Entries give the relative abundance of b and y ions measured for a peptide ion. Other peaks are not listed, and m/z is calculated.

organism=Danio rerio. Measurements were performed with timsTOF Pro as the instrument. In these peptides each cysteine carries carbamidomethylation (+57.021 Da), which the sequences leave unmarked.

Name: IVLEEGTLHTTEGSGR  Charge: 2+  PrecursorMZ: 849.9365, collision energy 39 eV
213.160 21 b2
232.140 10 y2
319.172 5 y3
326.244 31 b3
376.194 19 y4
455.286 38 b4
505.237 5 y5
584.329 15 b5
606.284 29 y6
641.350 18 b6
707.332 65 y7
742.398 32 b7
844.391 100 y8
855.482 12 b8
957.475 32 y9
992.541 55 b9
1058.522 25 y10
1093.589 12 b10
1115.544 46 y11
1194.636 5 b11
1244.587 5 y12
1323.679 10 b12
1373.629 17 y13

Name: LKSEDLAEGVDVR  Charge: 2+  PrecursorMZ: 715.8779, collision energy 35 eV
274.187 100 y2
545.304 77 y5
573.288 69 b5
674.347 40 y6
686.372 23 b6
745.384 19 y7
858.468 40 y8
886.452 75 b8
1189.570 83 y11

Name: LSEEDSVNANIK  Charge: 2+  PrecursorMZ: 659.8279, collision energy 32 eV
260.197 31 y2
330.166 32 b3
374.240 19 y3
445.277 58 y4
459.209 79 b4
559.320 42 y5
574.235 76 b5
658.388 48 y6
661.268 100 b6
745.420 68 y7
860.447 53 y8
989.490 56 y9
1118.532 35 y10
1205.564 42 y11

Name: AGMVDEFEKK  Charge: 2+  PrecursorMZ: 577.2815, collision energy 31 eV
260.106 56 b3
275.208 78 y2
359.175 20 b4
404.250 79 y3
474.202 26 b5
551.319 89 y4
603.244 71 b6
680.361 66 y5
750.313 43 b7
795.388 89 y6
879.355 19 b8
894.457 100 y7
1025.497 20 y8
1082.519 21 y9

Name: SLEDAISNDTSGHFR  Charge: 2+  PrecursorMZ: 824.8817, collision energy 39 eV
201.123 58 b2
322.187 63 y2
330.166 100 b3
445.193 94 b4
459.246 52 y3
516.230 94 b5
516.268 29 y4
603.300 74 y5
629.314 73 b6
704.347 59 y6
716.346 17 b7
819.374 42 y7
830.389 8 b8
933.417 32 y8
945.416 45 b9
1020.449 39 y9
1133.496 34 b11
1133.533 21 y10
1190.517 10 b12
1204.571 23 y11
1319.597 23 y12
1448.640 65 y13

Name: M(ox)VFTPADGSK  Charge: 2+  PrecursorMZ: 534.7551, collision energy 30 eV
247.111 19 b2
291.166 15 y3
394.180 25 b3
406.193 18 y4
477.230 28 y5
495.227 8 b4
574.283 100 y6
675.331 60 y7
822.399 70 y8
921.468 9 y9

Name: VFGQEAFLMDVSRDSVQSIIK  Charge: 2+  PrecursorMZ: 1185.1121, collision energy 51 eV
260.197 75 y2
304.166 52 b3
373.281 76 y3
432.224 76 b4
460.313 99 y4
561.267 35 b5
588.372 37 y5
632.304 45 b6
687.440 49 y6
774.472 100 y7
779.372 76 b7
889.499 34 y8
892.456 52 b8
1023.497 32 b9
1132.632 31 y10
1138.524 38 b10
1231.700 13 y11
1346.727 13 y12
1477.768 56 y13

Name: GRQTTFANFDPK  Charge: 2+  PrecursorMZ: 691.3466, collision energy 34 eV
244.166 15 y2
359.193 7 y3
506.261 6 y4
544.284 15 b5
620.304 8 y5
691.341 72 y6
691.352 100 b6
762.389 17 b7
838.409 21 y7
876.432 29 b8
939.457 7 y8
1023.501 22 b9
1138.528 28 b10

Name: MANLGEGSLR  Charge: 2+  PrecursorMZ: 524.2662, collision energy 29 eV
317.128 23 b3
430.212 10 b4
432.257 25 y4
487.233 19 b5
561.299 18 y5
616.276 10 b6
618.321 100 y6
731.405 16 y7
845.448 31 y8
916.485 18 y9